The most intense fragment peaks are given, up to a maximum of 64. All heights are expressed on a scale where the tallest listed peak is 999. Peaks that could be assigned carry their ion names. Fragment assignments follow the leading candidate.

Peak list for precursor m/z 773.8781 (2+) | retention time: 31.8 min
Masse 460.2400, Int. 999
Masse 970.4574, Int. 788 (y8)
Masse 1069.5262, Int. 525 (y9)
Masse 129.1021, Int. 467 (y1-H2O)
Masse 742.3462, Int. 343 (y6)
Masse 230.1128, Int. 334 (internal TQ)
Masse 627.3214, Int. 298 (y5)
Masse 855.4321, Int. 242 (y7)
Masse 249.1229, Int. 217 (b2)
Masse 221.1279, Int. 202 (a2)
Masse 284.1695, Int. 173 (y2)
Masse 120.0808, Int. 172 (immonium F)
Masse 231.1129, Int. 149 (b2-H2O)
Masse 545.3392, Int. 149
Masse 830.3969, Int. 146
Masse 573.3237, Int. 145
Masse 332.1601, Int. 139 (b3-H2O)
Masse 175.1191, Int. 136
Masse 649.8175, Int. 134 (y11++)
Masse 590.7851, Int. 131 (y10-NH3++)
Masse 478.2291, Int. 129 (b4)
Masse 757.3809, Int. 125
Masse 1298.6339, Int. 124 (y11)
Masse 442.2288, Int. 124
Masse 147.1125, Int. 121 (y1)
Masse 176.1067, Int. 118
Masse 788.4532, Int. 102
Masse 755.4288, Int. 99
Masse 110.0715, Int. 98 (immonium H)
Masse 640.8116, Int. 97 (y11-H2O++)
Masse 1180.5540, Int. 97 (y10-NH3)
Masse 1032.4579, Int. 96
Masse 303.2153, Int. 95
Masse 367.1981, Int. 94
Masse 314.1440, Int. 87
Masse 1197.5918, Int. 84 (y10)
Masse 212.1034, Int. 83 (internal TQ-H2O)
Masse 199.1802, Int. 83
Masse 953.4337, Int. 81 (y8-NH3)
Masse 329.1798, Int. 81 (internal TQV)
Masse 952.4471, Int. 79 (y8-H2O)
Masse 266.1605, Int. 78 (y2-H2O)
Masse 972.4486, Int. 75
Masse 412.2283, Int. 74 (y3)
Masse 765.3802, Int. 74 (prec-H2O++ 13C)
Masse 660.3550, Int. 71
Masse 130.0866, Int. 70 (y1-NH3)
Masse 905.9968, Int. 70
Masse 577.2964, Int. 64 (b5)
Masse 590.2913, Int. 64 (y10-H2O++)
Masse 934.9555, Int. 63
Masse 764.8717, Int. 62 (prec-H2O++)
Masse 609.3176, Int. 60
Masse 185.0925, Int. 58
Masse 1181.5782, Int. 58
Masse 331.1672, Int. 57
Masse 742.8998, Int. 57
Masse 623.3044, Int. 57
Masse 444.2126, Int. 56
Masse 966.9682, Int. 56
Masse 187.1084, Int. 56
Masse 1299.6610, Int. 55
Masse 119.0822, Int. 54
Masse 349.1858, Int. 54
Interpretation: FTTQVDIDSQQHK, 0.99
Molecular formula: C66H103N19O24 | Monoisotopic mass: 1545.7423 Da | Intensity explained: 62% | Bonds covered: 10 of 12 | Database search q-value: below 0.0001 | Measured neutral mass: 1545.742 Da

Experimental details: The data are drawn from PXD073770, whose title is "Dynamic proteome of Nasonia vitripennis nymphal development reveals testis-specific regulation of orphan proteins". The sample was sourced from Nasonia vitripennis. Peptides were generated by digestion with trypsin. Data acquired on Q Exactive HF.